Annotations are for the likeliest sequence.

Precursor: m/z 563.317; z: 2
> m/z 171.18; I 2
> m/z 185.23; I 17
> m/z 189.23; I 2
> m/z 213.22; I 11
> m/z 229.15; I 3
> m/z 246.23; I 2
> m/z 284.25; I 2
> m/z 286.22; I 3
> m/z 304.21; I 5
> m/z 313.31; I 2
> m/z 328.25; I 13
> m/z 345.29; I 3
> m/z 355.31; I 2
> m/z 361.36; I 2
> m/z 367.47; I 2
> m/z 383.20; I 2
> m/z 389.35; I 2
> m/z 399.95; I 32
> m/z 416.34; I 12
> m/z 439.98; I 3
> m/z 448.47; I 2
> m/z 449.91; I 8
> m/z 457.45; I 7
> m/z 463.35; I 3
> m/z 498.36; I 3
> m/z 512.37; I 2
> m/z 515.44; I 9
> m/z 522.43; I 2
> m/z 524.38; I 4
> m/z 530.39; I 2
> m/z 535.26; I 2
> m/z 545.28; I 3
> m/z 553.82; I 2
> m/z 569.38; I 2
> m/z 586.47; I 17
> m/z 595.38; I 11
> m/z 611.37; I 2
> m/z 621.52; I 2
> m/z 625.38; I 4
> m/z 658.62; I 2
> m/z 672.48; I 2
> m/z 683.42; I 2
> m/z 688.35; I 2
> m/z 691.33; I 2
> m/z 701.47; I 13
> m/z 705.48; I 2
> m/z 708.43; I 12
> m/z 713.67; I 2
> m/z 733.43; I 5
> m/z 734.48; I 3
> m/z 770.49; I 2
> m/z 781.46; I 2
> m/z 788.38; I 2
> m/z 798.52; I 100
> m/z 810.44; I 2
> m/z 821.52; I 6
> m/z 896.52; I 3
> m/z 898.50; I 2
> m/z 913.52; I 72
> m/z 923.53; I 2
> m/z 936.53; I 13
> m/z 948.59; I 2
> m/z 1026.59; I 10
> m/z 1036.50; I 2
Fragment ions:
345.29,y3 +GLR
416.34,y4 +A
515.44,y5 +V
586.47,y6 +A
701.47,y7 +D
798.52,y8 +P
399.95,y8^2
913.52,y9 +D
457.45,y9^2
1026.59,y10 +L
213.22,b2 +VL
328.25,b3 +D
611.37,b6 +PDA
498.36,y5-17
683.42,y7-18
896.52,y9-17
185.23,a2
512.37,a5
Best hit: VLDPDAVAGLR (secure, 99%)
Mods: none; Chemical formula: C49H84N14O16; Calculated monoisotopic mass: 1124.6190 Da; Matched intensity: 70%; Observed mass: 1124.619 Da; Residues whose order the peaks leave open: G9-R11

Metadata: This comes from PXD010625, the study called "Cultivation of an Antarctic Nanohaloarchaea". Digestion protease: trypsin. The spectra were recorded on Orbitrap Fusion Lumos. Low-resolution MS/MS; allow 0.5 m/z on fragment masses.